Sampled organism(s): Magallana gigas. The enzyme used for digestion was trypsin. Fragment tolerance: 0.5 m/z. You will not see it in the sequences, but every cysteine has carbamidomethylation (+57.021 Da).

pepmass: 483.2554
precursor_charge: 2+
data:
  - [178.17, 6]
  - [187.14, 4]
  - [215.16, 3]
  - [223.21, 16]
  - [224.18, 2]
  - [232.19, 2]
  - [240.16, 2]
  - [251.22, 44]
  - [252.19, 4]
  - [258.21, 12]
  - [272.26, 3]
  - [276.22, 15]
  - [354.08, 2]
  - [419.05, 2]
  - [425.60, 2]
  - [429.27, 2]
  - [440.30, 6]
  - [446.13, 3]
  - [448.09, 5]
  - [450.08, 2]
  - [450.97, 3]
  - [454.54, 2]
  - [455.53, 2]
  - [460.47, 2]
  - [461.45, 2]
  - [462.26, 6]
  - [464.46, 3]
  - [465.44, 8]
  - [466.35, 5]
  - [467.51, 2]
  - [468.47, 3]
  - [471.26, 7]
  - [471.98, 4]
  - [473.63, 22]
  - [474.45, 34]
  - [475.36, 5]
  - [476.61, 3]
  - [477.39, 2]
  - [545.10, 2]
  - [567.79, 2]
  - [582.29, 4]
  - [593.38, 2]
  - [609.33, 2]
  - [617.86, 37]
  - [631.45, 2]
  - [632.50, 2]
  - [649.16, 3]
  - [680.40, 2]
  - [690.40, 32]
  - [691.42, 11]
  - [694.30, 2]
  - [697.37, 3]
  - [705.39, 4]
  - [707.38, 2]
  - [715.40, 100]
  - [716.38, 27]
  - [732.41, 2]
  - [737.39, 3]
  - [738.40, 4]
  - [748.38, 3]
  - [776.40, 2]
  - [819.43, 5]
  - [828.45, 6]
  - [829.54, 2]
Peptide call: HLPNLDEK
Estimated confidence: 99%
Other possibilities: -
Mods: none; Monoisotopic mass: 964.4978 Da; Error: -1.6 ppm; Intensity explained: 60%; Order not fixed by the main ion series: P3-N4, L5-D6
Marked peaks:
| m/z | ion |
|---|---|
| 223.21 | a2 |
| 251.22 | b2 |
| 258.21 | y2-H2O |
| 276.22 | y2 |
| 462.26 | b4 |
| 474.45 | precursor-H2O 2+ |
| 690.40 | b6 |
| 691.42 | b6 iso1 |
| 697.37 | y6-H2O |
| 715.40 | y6 |
| 716.38 | y6 iso1 |
| 819.43 | b7 |
| 828.45 | y7 |
| 829.54 | y7 iso1 |